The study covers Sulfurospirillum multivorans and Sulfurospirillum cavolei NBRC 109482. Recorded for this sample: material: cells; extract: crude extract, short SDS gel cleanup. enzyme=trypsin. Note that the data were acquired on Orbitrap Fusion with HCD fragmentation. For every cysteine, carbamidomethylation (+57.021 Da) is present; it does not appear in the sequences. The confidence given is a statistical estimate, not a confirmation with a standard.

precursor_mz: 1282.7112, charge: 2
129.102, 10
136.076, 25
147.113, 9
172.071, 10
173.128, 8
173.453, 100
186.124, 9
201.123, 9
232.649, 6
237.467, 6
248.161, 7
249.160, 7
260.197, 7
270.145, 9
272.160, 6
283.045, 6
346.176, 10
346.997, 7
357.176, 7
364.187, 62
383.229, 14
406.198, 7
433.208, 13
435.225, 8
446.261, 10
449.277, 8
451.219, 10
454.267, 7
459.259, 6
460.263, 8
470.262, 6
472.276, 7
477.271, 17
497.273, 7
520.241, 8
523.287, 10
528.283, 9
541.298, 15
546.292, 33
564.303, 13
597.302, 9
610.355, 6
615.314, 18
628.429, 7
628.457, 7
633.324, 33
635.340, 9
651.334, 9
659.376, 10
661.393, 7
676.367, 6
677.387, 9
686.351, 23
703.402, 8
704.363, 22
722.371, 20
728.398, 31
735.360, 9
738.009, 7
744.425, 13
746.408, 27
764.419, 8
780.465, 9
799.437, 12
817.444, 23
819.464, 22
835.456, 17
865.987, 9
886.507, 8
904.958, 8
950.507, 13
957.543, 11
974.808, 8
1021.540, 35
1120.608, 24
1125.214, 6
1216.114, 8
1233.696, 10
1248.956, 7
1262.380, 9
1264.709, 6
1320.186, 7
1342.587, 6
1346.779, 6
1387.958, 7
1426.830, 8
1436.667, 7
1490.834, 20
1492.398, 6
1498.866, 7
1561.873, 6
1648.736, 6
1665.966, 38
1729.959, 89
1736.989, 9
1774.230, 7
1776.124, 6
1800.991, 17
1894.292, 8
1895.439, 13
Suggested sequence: SLYISSLAPAAGSLIVAMGIM[Oxidation]ELLK
ID confidence: 98%
Chemical formula: C116H198N26O34S2; Theoretical neutral mass: 2563.4005 Da; Error: +2.9 ppm; Explained intensity: 51%; Bonds covered: 17 of 24; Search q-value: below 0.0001; Organism: Sulfurospirillum multivorans; Residues the ladder does not order: S1-L2, P9-A10, G12-S13, G19-L23
Assignments: 129.102 (y1-H2O), 136.076 (immonium Y), 147.113 (y1), 173.128 (a2), 201.123 (b2), 260.197 (y2), 272.160 (internal SLA), 346.176 (b3-H2O), 364.187 (b3), 449.277 (a4), 451.219 (internal YISS), 459.259 (b4-H2O), 477.271 (b4), 497.273 (internal PAAGSL), 546.292 (b5-H2O), 564.303 (b5), 633.324 (b6-H2O), 651.334 (b6), 744.425 (y6-H2O), 746.408 (b7-H2O), 764.419 (b7), 817.444 (b8-H2O), 819.464 (y7), 835.456 (b8), 886.507 (y8-CH4SO), 950.507 (y8), 957.543 (y19²⁺), 1021.540 (y9), 1120.608 (y10), 1233.696 (y11), 1346.779 (y12), 1426.830 (y14-CH4SO), 1490.834 (y14), 1561.873 (y15), 1665.966 (y17-CH4SO), 1729.959 (y17), 1736.989 (y18-CH4SO), 1800.991 (y18)